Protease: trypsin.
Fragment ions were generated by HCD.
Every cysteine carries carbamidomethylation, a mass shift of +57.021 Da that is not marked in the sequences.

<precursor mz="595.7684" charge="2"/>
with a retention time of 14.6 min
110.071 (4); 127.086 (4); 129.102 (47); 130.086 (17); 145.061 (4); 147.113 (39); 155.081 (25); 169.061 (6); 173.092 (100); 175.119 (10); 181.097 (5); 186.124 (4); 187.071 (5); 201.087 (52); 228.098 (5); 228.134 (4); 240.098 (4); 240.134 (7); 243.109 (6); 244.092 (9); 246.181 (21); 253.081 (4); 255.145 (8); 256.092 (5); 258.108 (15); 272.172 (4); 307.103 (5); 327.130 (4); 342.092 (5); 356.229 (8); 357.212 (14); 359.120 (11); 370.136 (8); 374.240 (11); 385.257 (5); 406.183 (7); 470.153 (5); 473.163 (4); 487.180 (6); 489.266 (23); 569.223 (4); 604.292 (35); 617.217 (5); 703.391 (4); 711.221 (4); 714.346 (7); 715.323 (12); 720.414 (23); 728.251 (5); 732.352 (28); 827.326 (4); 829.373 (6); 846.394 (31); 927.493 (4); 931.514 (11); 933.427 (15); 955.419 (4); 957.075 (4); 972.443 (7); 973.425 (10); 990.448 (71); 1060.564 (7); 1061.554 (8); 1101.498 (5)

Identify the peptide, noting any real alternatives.
AEGSNQDDQVK (prob. 0.99)

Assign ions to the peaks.
147.113 = y1, 246.181 = y2, 374.240 = y3, 489.266 = y4, 604.292 = y5, 732.352 = y6, 846.394 = y7, 933.427 = y8, 990.448 = y9, 201.087 = b2, 258.108 = b3, 129.102 = y1-18, 130.086 = y1-17, 356.229 = y3-18, 357.212 = y3-17, 714.346 = y6-18, 715.323 = y6-17, 829.373 = y7-17, 972.443 = y9-18, 973.425 = y9-17, 240.098 = b3-18, 327.130 = b4-18, 173.092 = a2, 145.061 = GS internal, 169.061 = EG-18 internal, 187.071 = EG internal, 228.134 = QV internal, 243.109 = NQ internal, 244.092 = QD internal, 359.120 = QDD internal, 473.163 = NQDD internal, 487.180 = QDDQ internal

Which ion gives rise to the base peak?
What appears at m/z 173.092 is a2, namely the first 2 residues (AE), charge 1+, minus CO.

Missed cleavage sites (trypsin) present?
Zero.